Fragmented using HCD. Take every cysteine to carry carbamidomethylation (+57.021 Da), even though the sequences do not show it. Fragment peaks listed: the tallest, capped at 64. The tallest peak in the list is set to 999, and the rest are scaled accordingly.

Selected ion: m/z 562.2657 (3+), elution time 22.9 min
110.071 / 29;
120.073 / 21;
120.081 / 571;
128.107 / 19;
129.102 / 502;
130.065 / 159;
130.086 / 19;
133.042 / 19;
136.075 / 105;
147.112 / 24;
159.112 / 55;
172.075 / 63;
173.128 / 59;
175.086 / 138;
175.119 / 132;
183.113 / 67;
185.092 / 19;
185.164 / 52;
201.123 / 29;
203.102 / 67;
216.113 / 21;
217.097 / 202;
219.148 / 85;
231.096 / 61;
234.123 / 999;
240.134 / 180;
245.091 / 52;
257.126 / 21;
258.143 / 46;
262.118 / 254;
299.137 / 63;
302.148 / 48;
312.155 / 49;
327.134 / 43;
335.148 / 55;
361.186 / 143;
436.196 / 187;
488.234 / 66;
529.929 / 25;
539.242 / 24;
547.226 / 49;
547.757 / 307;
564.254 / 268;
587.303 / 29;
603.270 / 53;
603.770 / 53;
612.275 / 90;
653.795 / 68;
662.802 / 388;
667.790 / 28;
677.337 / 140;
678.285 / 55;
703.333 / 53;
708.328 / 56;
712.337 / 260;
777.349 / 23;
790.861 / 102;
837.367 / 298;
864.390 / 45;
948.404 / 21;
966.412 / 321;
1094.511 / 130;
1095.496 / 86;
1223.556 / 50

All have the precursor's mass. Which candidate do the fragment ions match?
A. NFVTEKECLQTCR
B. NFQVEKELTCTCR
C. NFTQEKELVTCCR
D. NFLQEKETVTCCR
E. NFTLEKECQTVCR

NFVTEKECLQTCR, listed as A. Ion matches (b and y): 15 for A, 5 for B, 4 for C, 4 for D and 4 for E.

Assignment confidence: high
Fragment annotation: 120.081 F immonium | 133.042 C(cam) immonium | 173.128 int(VT-CO) | 175.119 y1 | 183.113 int(VT-H2O) | 201.123 int(VT) | 203.102 int(TE-CO) | 231.096 int(TE) | 234.123 a2 | 240.134 int(EK-H2O) | 245.091 b2-NH3 | 258.143 int(EK) | 262.118 b2 | 335.148 y2 | 361.186 b3 | 436.196 y3 | 488.234 int(TEKE) | 539.242 y8-NH3^2+ | 547.226 y4-NH3 | 547.757 y8^2+ | 564.254 y4 | 603.270 y9-H2O^2+ | 603.770 y9-NH3^2+ | 612.275 y9^2+ | 653.795 y10-H2O^2+ | 662.802 y10^2+ | 677.337 y5 | 703.333 y11-H2O^2+ | 712.337 y11^2+ | 777.349 y12-NH3^2+ | 837.367 y6 | 948.404 y7-H2O | 966.412 y7 | 1094.511 y8 | 1223.556 y9